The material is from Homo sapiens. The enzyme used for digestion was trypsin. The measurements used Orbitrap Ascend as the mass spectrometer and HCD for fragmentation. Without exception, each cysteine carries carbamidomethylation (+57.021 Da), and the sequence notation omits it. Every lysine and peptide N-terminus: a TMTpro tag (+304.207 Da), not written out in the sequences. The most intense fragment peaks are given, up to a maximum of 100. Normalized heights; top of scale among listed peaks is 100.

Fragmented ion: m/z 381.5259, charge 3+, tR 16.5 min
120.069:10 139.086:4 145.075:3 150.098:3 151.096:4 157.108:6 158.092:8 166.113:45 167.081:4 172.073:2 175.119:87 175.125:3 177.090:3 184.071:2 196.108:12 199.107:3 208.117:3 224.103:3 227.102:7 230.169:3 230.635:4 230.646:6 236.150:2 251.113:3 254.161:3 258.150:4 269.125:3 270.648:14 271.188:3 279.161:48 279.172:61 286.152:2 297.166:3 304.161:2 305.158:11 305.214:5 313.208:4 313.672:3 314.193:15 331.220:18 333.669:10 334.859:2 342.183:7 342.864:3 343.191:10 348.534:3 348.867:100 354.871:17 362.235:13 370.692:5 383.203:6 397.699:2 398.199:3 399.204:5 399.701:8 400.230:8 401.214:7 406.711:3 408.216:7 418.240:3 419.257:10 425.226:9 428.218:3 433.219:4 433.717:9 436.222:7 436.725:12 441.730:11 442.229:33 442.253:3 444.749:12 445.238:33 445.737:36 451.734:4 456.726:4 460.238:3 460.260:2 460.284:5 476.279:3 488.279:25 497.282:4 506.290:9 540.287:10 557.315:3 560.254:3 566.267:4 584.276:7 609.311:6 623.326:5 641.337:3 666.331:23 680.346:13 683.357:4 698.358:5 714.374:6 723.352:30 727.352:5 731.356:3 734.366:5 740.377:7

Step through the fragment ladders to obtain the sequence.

The 3+ precursor at m/z 381.5259 corresponds to a neutral mass of 1141.556 Da.

y series read C-terminus first; origin at water plus a proton (19.018):
y1 175.119: +156.101 = R
y2 331.220: +156.101 = R
y3 460.260: +129.040 = E
y4 557.315: +97.055 = P
From the last y ion to the intact peptide (MH+): 585.25 = a gap of unknown composition

b ladder, read from the N-terminal end, beginning with a proton (1.007):
b1 362.235: +361.228 = G with the terminal +304.21
b2 419.257: +57.022 = G

Given the precursor mass, the b ion at 419.257 and the y ion at 557.315 break bonds that are 167.00 apart: S(+79.97)

matched_peptide = GGS(ph)PERR; calculated_mass = 1141.557 Da.

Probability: 0.99
Assigned peaks: y1 (175.119), y2 (331.220), y2(2+) (166.113), y3 (460.260), y3(2+) (230.635), y4 (557.315), y4(2+) (279.161), b1 (362.235), b2 (419.257), y1-18 (157.108), y1-17 (158.092), y2-18 (313.208), y2-17 (314.193), y3-18 (442.253), y4-17 (540.287), y4-17(2+) (270.648), y5-98(2+) (313.672), y6-98 (683.357), y6-98(2+) (342.183), b3-98 (488.279), b5-98 (714.374), prec-98(3+) (348.867), internal-PE-28 (199.107), internal-PE (227.102), internal-ER (286.152), internal-PER (383.203), tag ion (305.214)